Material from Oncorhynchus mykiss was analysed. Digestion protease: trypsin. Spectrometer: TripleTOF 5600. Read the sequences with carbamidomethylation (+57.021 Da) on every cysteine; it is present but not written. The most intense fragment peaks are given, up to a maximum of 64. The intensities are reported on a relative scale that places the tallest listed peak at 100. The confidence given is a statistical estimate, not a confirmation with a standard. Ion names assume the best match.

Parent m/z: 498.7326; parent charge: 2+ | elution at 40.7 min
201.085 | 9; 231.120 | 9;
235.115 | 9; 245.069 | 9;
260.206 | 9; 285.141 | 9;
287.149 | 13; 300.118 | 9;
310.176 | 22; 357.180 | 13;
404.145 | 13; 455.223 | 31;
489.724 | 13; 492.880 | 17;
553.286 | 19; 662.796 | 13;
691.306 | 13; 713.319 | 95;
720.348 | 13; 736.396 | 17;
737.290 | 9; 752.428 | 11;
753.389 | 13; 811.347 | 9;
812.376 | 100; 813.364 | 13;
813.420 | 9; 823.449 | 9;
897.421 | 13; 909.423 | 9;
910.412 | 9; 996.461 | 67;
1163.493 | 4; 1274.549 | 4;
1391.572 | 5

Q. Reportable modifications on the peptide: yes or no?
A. None to report.

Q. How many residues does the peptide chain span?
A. Residue count: 8.

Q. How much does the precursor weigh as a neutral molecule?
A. Using (m/z − 1.00728) × 2, the mass is 995.451 Da.

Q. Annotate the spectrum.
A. y2 +YK = 310.18, y4 +GW = 553.29, y5 +C = 713.32, y6 +V = 812.38, y7 +P = 909.42, y7++ = 455.22, parent-H2O++ = 489.72, parent = 996.46

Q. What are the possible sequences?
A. SPVCGWYK
How sure: secure, 99%

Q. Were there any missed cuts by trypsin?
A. No site was missed.